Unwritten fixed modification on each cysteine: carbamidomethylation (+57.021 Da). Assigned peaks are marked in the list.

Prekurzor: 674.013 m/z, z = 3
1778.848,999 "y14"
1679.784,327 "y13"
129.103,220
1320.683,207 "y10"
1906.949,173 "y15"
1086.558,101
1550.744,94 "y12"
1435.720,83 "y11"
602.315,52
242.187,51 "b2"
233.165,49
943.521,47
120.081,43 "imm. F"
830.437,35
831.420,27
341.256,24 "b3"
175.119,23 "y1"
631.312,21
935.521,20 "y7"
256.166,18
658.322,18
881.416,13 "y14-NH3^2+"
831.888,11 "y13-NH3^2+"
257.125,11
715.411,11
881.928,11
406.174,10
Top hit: LKVEDDNRDQSWLVFR, almost certain, 99%
Elemental formula: C89H138N26O28; Bond coverage: 8 of 15; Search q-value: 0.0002; Protein's organism: Trichoplusia ni

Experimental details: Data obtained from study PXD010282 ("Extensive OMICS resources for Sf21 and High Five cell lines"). The study covers Spodoptera frugiperda and Trichoplusia ni. For digestion, trypsin was used. The peak lists were processed by MaxQuant, which moves fragments of known charge to their 1+ m/z.